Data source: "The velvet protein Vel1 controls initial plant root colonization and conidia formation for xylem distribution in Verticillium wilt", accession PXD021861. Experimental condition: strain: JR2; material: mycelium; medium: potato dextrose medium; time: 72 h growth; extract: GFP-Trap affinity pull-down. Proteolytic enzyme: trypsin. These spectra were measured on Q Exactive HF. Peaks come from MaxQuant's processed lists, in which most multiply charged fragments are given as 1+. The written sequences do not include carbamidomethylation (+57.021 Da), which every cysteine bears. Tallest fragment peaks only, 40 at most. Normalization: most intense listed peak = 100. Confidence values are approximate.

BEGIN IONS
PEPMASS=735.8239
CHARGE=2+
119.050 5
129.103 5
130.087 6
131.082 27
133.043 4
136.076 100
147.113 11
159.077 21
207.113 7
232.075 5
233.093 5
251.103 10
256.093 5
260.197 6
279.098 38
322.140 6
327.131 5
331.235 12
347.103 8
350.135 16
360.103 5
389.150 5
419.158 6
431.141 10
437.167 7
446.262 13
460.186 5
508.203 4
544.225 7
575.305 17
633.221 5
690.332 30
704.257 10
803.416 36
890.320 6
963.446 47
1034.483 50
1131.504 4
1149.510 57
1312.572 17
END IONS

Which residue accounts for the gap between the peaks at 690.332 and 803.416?
The step is 113.084; leucine or isoleucine (L/I) has residue mass 113.084 and matches it.

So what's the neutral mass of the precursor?
Neutral mass: 1469.633 Da; formula: (m/z − 1.00728) × 2.

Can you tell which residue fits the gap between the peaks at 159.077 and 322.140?
The residue mass of tyrosine (Y) is 163.063, which matches the gap of 163.063.

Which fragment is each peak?
129.103 [y1-H2O] | 130.087 [y1-NH3] | 131.082 [a2] | 133.043 [immonium C(cam)] | 136.076 [immonium Y] | 147.113 [y1] | 159.077 [b2] | 232.075 [int AC] | 251.103 [int YD-CO] | 260.197 [y2] | 279.098 [int YD] | 322.140 [b3] | 331.235 [y3] | 347.103 [int DAC] | 350.135 [int AYD] | 360.103 [int DED] | 389.150 [int CLD] | 419.158 [b4-H2O] | 431.141 [int DEDA] | 437.167 [b4] | 446.262 [y4] | 460.186 [int DACL] | 508.203 [b5] | 575.305 [y5] | 690.332 [y6] | 803.416 [y7] | 963.446 [y8] | 1034.483 [y9] | 1131.504 [y10-H2O] | 1149.510 [y10] | 1312.572 [y11]

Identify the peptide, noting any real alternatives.
SAYDACLDEDAIK
Confidence in the match: 99%